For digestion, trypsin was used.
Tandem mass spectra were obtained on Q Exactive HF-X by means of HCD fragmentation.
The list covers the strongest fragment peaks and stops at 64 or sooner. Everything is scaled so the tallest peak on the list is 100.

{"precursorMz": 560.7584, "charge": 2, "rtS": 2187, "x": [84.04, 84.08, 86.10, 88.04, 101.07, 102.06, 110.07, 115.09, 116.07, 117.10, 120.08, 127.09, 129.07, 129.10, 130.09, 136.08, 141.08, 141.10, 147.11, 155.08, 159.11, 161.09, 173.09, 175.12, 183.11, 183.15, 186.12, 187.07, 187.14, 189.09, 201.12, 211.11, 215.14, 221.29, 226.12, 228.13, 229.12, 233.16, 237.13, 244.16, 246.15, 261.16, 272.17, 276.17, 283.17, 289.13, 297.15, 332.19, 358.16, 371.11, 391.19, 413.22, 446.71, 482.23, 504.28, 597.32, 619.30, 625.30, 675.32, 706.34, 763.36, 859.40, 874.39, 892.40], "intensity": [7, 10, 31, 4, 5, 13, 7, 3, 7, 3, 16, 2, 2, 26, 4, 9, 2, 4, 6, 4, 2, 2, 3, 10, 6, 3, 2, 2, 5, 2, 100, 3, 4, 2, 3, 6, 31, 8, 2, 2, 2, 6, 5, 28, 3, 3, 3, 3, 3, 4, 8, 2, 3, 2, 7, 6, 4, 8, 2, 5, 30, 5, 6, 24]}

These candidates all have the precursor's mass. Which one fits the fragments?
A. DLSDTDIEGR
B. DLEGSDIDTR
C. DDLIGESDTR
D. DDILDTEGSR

B. Per candidate, the matched b and y ions number 4 for A, 10 for B, 3 for C and 1 for D.

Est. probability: 0.99
Fragment ions:
- y1 +R, 175.12
- y2 +T, 276.17
- y3 +D, 391.19
- y4 +I, 504.28
- y5 +D, 619.30
- y6 +S, 706.34
- y7 +G, 763.36
- y8 +E, 892.40
- b2 +DL, 229.12
- b3 +E, 358.16
- y8-18, 874.39
- b2-18, 211.11
- a1, 88.04
- a2, 201.12
- internal EG, 187.07
- immonium E-18, 84.04
- immonium L/I, 86.10
- immonium E, 102.06